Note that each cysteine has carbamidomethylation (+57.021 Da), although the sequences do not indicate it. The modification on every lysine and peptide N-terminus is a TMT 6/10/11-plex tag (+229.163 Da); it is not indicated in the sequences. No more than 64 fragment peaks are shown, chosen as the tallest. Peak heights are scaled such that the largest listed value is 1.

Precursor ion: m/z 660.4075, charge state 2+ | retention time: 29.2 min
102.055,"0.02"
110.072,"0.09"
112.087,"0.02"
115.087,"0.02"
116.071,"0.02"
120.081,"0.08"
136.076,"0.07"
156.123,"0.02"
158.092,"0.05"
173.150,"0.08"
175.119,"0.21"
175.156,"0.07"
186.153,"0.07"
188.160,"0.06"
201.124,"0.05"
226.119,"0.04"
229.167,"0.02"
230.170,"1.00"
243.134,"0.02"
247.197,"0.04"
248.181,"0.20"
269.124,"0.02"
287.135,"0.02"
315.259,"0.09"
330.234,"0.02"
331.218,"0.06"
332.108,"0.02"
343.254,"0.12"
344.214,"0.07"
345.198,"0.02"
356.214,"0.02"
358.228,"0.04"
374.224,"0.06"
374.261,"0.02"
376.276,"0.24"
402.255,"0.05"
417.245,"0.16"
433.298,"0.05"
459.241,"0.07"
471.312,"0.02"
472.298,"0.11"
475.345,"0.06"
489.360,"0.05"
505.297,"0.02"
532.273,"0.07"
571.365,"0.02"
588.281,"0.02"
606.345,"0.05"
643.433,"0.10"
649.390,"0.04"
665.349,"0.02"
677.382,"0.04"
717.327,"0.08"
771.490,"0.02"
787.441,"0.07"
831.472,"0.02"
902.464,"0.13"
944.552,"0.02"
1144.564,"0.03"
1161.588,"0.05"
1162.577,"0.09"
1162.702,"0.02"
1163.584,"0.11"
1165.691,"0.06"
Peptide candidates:
* TAFGAPIGK (0.99)
Elemental formula: C56[13C]8H104N12[15N]2O15 | Precursor mass error: -0.8 ppm | Matched intensity: 37% | Protein: Short-chain specific acyl-CoA dehydrogenase, mitochondrial (acads, Q6AXI7) | Protein's organism: Danio rerio | Precursor neutral mass: 1318.800 Da | Residues the ladder does not order: P6-I7
Peaks accounted for:
mz,ion
230.170,whole tag
376.276,y1
643.433,y4
120.081,immonium F
331.218,b1
606.345,b4
433.298,y2
402.255,b2
649.390,a5
677.382,b5
771.490,y6
374.261,a2
Further peaks fit a co-eluting peptide: LEVTDDLER (2+), giving y1 175.119, y3 417.245, b2 472.298, y4 532.273, b3 571.365, b5 787.441, b6 902.464

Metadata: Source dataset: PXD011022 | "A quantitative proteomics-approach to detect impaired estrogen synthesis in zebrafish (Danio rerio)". Sample organism: Danio rerio. Conditions of this sample: material: testis; time: 21 days exposure. The digestion used trypsin. Instrument | Q Exactive.